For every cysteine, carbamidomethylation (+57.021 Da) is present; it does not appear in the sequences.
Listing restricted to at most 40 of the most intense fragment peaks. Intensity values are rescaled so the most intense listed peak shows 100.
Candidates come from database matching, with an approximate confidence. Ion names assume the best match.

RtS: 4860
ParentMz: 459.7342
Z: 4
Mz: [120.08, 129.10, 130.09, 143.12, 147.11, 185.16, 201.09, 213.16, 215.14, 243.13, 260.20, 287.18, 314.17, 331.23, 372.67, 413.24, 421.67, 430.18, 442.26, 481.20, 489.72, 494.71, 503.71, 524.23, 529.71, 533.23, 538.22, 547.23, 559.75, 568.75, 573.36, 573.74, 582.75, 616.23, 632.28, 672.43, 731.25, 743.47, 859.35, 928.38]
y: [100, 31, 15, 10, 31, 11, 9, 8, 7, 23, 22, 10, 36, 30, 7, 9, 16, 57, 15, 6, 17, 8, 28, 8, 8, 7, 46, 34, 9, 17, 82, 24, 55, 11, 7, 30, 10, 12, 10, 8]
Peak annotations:
m/z 147.11: y1 +K
m/z 260.20: y2 +L
m/z 331.23: y3 +A
m/z 573.36: y5 +IE
m/z 287.18: y5^2
m/z 672.43: y6 +V
m/z 743.47: y7 +A
m/z 372.67: b7^2
m/z 859.35: b8 +D
m/z 430.18: b8^2
m/z 503.71: b9^2 +F
m/z 547.23: b10^2 +S
m/z 582.75: b11^2 +A
m/z 632.28: b12^2 +V
m/z 129.10: y1-H2O
m/z 130.09: y1-NH3
m/z 442.26: y4-H2O
m/z 421.67: b8-NH3^2
m/z 494.71: b9-H2O^2
m/z 538.22: b10-H2O^2
m/z 573.74: b11-H2O^2
m/z 185.16: VI-CO internal
m/z 201.09: EA internal
m/z 213.16: VI internal
m/z 215.14: IE-CO internal
m/z 243.13: IE internal
m/z 314.17: IEA internal
m/z 413.24: AVIE internal
m/z 120.08: imm. F
Top candidate: KDGRGDDDFSAVIEALK
Confidence: confident
Elemental formula: C78H126N22O29
Calculated monoisotopic mass: 1834.9061 Da
Mass error: +0.9 ppm
Matched intensity: 87%
Bond coverage: 9 of 16
Source protein: 6-phosphogluconate dehydrogenase NADP-binding domain-containing protein (AXG93_2338s1100, A0A176VJ23)
Protein positions: 354-370
Observed mass: 1834.908 Da

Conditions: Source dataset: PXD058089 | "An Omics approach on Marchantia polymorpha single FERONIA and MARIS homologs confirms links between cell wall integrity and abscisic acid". organism=Marchantia polymorpha. Recorded for this sample: run type: fraction series; material: thallus with rhizoids; pooled conditions: Tak-1, Tak-2, Mpfer-1, Mpmri-1; extract: strong cation exchange fractionation; fraction: SCX fraction 8. Enzyme used for proteolysis: trypsin. Acquisition: HCD on Q Exactive Plus.